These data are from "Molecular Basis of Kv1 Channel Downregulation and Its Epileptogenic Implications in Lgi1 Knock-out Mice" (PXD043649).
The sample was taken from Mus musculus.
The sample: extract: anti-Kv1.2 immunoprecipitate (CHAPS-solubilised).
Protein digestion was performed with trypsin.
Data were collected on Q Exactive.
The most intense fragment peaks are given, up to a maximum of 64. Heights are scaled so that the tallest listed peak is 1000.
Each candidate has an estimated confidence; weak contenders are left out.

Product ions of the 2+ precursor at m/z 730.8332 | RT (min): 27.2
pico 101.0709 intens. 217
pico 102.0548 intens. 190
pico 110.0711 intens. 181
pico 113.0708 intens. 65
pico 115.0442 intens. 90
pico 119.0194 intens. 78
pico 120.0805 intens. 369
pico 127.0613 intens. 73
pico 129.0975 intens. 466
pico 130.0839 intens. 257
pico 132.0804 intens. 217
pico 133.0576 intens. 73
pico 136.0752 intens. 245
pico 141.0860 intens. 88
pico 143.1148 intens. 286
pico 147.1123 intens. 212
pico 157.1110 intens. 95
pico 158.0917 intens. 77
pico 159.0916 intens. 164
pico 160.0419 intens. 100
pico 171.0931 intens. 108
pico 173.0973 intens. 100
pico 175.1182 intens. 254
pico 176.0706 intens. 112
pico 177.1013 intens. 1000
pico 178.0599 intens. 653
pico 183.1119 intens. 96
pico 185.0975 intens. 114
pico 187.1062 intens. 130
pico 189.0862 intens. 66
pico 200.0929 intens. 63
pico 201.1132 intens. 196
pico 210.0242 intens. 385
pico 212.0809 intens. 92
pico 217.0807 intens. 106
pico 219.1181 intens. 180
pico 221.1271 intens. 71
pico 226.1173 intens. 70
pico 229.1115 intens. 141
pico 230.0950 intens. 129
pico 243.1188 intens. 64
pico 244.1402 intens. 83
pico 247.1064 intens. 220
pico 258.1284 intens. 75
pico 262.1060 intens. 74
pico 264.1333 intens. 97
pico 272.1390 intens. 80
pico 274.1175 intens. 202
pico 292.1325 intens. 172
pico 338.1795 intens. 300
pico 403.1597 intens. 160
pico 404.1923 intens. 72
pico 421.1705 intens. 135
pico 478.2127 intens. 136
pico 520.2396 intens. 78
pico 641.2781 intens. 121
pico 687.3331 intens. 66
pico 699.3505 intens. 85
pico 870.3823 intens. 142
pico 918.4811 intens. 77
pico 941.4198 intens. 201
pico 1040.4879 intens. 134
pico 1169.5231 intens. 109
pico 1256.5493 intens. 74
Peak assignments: 101.07 is Q immonium; 102.05 is E immonium; 120.08 is F immonium; 130.08 is y1-NH3; 136.08 is Y immonium; 147.11 is y1; 177.10 is a1; 264.13 is a2; 274.12 is b2-H2O; 292.13 is b2; 403.16 is b3-H2O; 421.17 is b3; 478.21 is y4; 520.24 is b4; 641.28 is y5; 870.38 is y7; 941.42 is y8; 1040.49 is y9; 1169.52 is y10; 1256.55 is y11
Top hit: [Carbamidomethyl]-FSEVATQYSEDK - 85%
Elemental formula: C63H93N15O25 | Matched intensity: 40% | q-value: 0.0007 | From protein: Peptidyl-prolyl cis-trans isomerase NIMA-interacting 4 (Pin4, Q9CWW6) | Order taken from the database: T6-Q7, S9-D11